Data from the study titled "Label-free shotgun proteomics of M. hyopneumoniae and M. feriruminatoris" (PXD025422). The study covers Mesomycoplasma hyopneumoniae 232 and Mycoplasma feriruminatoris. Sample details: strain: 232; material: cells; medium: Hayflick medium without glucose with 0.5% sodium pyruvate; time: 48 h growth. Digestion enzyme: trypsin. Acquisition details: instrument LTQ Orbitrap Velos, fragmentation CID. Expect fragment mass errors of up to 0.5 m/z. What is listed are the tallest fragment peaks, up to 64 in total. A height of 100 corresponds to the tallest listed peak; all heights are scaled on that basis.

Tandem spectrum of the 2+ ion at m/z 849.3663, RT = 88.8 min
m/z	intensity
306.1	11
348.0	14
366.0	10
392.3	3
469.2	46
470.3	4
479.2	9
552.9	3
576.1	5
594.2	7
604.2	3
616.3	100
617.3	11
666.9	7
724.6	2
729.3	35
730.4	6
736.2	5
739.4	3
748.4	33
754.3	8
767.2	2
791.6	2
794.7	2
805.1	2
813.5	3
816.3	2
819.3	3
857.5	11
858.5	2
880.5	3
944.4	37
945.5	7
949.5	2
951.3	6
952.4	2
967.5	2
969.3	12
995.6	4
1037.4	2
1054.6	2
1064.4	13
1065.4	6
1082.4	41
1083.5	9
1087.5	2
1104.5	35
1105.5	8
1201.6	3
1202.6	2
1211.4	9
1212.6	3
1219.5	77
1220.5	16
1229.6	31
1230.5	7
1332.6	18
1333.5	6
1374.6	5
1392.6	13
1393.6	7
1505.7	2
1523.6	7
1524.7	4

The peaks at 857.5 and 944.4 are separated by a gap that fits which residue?
Gap 86.9: serine (S), residue mass 87.0.

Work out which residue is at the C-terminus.
Arginine, symbol R.

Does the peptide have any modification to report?
Yes. On the peptide: carbamidomethylation on C6.

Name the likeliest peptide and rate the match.
* DSYLDC[Carbamidomethyl]SQIFYMR | 0.99

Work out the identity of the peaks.
306.1 is y2; 348.0 is b3-18; 366.0 is b3; 469.2 is y3; 470.3 is y3 iso1; 479.2 is b4; 552.9 is y8(2+); 576.1 is b5-18; 594.2 is b5; 616.3 is y4; 617.3 is y4 iso1; 666.9 is y10(2+); 729.3 is y5; 730.4 is y5 iso1; 736.2 is b6-18; 748.4 is y11(2+); 754.3 is b6; 857.5 is y6; 858.5 is y6 iso1; 944.4 is y7; 945.5 is y7 iso1; 951.3 is b8-18; 969.3 is b8; 1064.4 is b9-18; 1082.4 is b9; 1083.5 is b9 iso1; 1104.5 is y8; 1105.5 is y8 iso1; 1211.4 is b10-18; 1212.6 is b10-18 iso1; 1219.5 is y9; 1220.5 is y9 iso1; 1229.6 is b10; 1230.5 is b10 iso1; 1332.6 is y10; 1333.5 is y10 iso1; 1374.6 is b11-18; 1392.6 is b11; 1393.6 is b11 iso1; 1505.7 is b12-18; 1523.6 is b12; 1524.7 is b12 iso1

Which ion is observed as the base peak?
m/z 616.3 is y4: the last 4 residues (FYMR), charge 1+.

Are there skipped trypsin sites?
Missed cleavages: none.

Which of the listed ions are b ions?
b3, b4, b5, b6, b8, b9, b10, b11 and b12.